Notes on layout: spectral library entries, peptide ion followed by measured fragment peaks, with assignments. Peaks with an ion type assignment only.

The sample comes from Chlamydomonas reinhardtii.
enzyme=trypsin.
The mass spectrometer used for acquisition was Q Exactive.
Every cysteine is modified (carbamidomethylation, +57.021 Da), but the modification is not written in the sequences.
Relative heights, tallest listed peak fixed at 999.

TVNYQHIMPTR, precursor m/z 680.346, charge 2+
101.071 122 (immonium Q)
110.071 77 (immonium H)
136.075 70 (immonium Y)
173.128 999 (a2+)
175.118 195 (y1+)
201.123 482 (b2+)
250.118 247 (internal-NY-CO)
251.149 47 (internal-HI)
278.113 142 (internal-NY)
292.130 42 (internal-YQ)
315.166 333 (b3+)
373.218 620 (y3+)
377.705 127 (y6++)
406.172 42 (internal-NYQ)
432.726 48 (y7-H2O++)
433.224 60 (y7-NH3++)
504.259 543 (y4+)
523.264 60 (y8++)
543.230 50 (internal-NYQH)
571.775 85 (y9-NH3++)
580.287 234 (y9++)
617.342 421 (y5+)
671.827 72 (precursor-NH3++)
715.353 53 (a6+)
743.349 105 (b6+)
754.402 653 (y6+)
856.423 91 (b7+)
865.426 45 (y7-NH3+)
882.461 354 (y7+)
987.475 62 (b8+)
1045.524 152 (y8+)
1159.570 343 (y9+)
Estimated confidence: firm, 99%

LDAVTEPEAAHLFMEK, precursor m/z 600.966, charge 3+
129.103 140 (y1-H2O+)
130.086 86 (y1-NH3+)
143.118 282 (internal-AV-CO)
147.113 123 (y1+)
159.076 57 (internal-DA-CO)
171.113 150 (internal-AV)
187.072 154 (internal-DA)
199.107 133 (internal-EP-CO)
201.124 507 (a2+)
203.102 284 (internal-TE-CO)
213.087 57 (internal-TE-H2O)
227.103 158 (internal-EP)
229.118 999 (b2+)
231.098 213 (internal-TE)
258.145 113 (y2-H2O+)
272.162 67 (a3+)
286.138 67 (internal-DAV)
300.155 589 (b3+)
369.177 111 (internal-PEAA)
407.195 77 (y3+)
506.236 70 (internal-PEAAH)
554.270 84 (y4+)
586.791 275 (y10++)
619.320 84 (internal-PEAAHL)
667.340 67 (y5+)
804.408 124 (y6+)
875.451 68 (y7+)
946.481 84 (y8+)
1172.586 333 (y10+)
Estimated confidence: firm, 99%